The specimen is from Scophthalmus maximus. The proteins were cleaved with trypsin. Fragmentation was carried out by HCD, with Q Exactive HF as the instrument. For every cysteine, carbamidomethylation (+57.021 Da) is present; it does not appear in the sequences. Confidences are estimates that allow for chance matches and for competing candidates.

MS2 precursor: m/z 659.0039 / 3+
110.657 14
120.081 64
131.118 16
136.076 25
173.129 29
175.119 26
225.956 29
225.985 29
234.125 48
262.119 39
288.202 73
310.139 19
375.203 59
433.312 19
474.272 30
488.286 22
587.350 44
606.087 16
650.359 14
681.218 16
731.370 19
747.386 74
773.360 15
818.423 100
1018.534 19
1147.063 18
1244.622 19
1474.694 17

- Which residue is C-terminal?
  Arginine, i.e. R.

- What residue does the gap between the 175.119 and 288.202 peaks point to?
  The separation is 113.083, consistent with leucine or isoleucine (L/I) at residue mass 113.084.

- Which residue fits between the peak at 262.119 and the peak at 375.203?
  Subtraction gives 113.084, which matches the residue mass of leucine or isoleucine (L/I) (113.084).

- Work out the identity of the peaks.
  y1 (175.12), y2 (288.20), y4 (474.27), y5 (587.35), y6 (747.39), y7 (818.42), y9 (1018.53), y11 (1244.62), b2 (262.12), b3 (375.20), b4 (488.29), b6 (731.37), a2 (234.13), immonium F (120.08)

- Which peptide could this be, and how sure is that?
  NFLLQDPETVACIADLR
How sure: 99%

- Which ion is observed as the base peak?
  You are looking at y7 at m/z 818.423, which corresponds to the last 7 residues (ACIADLR), charge 1+.

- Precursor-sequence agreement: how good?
  The theoretical m/z is 659.0033, which gives an error of +0.9 ppm.